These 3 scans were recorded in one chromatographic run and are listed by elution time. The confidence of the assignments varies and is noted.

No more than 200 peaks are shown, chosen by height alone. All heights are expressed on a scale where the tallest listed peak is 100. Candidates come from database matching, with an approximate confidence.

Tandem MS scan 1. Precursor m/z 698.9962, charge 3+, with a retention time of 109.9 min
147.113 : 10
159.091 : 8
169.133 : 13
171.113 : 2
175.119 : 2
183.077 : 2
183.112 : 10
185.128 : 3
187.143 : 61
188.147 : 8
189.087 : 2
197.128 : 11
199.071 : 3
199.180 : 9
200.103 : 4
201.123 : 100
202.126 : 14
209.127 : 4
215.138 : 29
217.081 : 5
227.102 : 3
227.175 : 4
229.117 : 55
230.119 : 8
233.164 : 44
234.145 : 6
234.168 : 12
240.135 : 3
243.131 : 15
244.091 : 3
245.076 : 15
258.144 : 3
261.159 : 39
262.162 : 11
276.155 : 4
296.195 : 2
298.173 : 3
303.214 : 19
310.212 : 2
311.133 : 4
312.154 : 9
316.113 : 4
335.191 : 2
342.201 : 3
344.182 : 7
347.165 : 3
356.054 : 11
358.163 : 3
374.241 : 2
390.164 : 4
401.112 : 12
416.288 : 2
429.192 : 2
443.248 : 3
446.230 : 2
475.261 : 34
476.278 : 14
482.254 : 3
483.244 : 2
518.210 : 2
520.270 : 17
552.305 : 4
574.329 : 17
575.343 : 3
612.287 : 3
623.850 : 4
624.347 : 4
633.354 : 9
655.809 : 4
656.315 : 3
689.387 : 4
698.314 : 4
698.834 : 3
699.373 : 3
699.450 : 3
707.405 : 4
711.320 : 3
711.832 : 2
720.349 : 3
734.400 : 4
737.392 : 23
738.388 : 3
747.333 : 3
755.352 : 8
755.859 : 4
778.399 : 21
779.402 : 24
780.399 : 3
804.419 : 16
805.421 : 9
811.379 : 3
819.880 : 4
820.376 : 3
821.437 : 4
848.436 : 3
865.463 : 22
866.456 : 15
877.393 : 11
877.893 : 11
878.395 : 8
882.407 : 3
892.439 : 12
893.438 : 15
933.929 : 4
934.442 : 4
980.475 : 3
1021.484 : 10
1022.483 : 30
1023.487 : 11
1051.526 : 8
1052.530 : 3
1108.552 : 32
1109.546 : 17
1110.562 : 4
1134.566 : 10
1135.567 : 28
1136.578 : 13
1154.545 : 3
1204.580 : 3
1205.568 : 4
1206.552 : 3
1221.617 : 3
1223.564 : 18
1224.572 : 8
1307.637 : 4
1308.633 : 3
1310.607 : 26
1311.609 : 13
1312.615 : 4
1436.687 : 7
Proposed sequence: not identified

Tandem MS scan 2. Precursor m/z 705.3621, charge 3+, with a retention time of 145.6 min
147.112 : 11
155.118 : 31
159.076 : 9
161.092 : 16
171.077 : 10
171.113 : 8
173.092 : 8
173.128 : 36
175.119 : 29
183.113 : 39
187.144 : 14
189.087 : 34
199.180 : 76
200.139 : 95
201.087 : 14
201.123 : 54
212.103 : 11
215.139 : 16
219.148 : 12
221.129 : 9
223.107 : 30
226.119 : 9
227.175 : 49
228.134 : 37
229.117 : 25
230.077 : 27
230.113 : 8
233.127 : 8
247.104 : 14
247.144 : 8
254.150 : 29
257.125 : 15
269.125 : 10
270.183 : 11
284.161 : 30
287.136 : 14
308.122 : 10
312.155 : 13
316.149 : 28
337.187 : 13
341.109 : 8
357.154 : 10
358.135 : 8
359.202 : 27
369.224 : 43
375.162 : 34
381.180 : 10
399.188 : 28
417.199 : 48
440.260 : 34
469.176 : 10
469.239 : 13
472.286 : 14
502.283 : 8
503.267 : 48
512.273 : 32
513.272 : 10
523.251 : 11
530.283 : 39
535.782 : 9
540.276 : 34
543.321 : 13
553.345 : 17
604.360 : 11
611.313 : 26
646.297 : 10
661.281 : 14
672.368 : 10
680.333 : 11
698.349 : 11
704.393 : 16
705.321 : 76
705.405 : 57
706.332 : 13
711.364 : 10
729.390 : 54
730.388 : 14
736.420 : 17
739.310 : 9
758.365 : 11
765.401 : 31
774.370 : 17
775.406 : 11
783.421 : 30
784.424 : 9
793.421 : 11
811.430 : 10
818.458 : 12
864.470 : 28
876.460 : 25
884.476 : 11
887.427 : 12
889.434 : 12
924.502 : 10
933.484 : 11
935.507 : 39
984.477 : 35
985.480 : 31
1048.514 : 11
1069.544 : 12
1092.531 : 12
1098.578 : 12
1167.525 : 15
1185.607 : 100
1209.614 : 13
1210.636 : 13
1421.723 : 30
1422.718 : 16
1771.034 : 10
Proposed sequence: TSLDLPGVTNAASLIGTQQNN (almost certain, 99%)
PTMs: none | Theoretical neutral mass: 2113.0651 Da | Protein: Phospholipid-transporting ATPase DNF1 (DNF1, P32660)
Matched peaks:
- a2, 161.09
- b2-H2O, 171.08
- b2, 189.09
- internal-AAS-H2O, 212.10
- y2-NH3, 230.08
- internal-AAS, 230.11
- y2, 247.10
- internal-PGV, 254.15
- internal-NAA, 257.13
- internal-TNA-H2O, 269.13
- b3-H2O, 284.16
- internal-TNA, 287.14
- internal-SLD, 316.15
- y3-H2O, 357.15
- y3-NH3, 358.14
- y3, 375.16
- b4-H2O, 399.19
- b4, 417.20
- internal-PGVTN, 469.24
- a5, 502.28
- b5-H2O, 512.27
- b5-H2O isotope, 513.27
- b5, 530.28
- internal-PGVTNA, 540.28
- y6, 661.28
- b8-H2O, 765.40
- y7, 774.37
- b8, 783.42
- b8 isotope, 784.42
- b9, 884.48
- b11, 1069.54
- b13-H2O, 1209.61

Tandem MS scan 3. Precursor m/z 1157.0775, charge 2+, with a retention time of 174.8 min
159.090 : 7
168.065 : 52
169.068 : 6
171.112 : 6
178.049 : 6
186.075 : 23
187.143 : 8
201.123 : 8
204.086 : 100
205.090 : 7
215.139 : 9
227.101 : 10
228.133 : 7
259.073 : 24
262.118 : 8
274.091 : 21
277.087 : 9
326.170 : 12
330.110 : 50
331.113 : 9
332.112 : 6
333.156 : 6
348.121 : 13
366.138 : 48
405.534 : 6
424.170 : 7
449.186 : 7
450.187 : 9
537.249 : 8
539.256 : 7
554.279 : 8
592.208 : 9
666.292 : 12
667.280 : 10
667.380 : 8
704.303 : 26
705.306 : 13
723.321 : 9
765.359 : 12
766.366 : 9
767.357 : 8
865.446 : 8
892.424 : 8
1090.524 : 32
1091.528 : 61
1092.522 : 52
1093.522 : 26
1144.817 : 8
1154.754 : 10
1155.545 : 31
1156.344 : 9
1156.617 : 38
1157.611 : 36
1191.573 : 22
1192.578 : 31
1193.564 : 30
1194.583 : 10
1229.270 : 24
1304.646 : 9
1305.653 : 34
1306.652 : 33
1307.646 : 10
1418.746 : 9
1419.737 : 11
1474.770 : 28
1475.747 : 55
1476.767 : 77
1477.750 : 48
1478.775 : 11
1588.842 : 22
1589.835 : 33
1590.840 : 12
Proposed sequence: no confident match

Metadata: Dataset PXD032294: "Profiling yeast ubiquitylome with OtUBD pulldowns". Species: Saccharomyces cerevisiae. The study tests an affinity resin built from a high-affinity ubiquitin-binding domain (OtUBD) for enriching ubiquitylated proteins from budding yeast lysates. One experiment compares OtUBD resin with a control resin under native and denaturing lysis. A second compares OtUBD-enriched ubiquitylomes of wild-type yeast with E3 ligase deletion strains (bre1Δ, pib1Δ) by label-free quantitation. The sample: material: whole cell lysate, affinity pulldown eluate; medium: YPD; time: mid-exponential phase. For digestion, trypsin was used. Acquisition was done on Q Exactive.